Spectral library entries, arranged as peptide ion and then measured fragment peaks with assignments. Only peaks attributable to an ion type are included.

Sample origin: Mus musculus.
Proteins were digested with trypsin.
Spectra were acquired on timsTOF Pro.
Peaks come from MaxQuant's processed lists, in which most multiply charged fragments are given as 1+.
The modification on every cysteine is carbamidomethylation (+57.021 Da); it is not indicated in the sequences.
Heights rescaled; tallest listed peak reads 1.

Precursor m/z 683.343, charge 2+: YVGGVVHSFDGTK
  1103.54 : 1.00 (y11)
  791.36 : 0.91 (y7)
  654.31 : 0.38 (y6)
  235.14 : 0.20 (a2)
  495.25 : 0.16 (y9 2+)
  396.18 : 0.15 (y7 2+)
  674.34 : 0.13 (precursor-H2O 2+)
  552.28 : 0.11 (y11 2+)
  263.13 : 0.11 (b2)
  377.18 : 0.09 (b4)
  1046.52 : 0.07 (y10)
  890.43 : 0.06 (y8)
How sure: secure